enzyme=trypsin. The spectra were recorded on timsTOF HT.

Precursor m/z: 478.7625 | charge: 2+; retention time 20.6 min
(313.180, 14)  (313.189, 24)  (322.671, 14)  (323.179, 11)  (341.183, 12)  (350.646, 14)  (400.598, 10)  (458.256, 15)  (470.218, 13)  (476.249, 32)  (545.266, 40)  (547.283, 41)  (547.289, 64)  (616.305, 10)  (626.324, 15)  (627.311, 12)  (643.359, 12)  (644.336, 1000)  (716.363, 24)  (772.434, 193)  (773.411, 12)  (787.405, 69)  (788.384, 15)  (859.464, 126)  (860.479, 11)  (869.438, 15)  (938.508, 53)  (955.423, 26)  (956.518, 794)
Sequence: PSKPASVDR - almost certain
Chemical formula: C40H69N13O14
Theoretical neutral mass: 955.5087 Da
Precursor mass error: +1.8 ppm
Intensity explained: 84%
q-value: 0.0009
Precursor neutral mass: 955.510 Da
Annotated peaks:
(313.180, 14)[none]  (313.189, 24)[b3]  (322.671, 14)[y6 2+]  (323.179, 11)[none]  (341.183, 12)[none]  (350.646, 14)[none]  (400.598, 10)[none]  (458.256, 15)[none]  (470.218, 13)[none]  (476.249, 32)[y4]  (545.266, 40)[none]  (547.283, 41)[y5]  (547.289, 64)[none]  (616.305, 10)[none]  (626.324, 15)[y6-H2O]  (627.311, 12)[y6-NH3]  (643.359, 12)[none]  (644.336, 1000)[y6]  (716.363, 24)[none]  (772.434, 193)[y7]  (773.411, 12)[none]  (787.405, 69)[none]  (788.384, 15)[none]  (859.464, 126)[y8]  (860.479, 11)[none]  (869.438, 15)[none]  (938.508, 53)[none]  (955.423, 26)[none]  (956.518, 794)[precursor]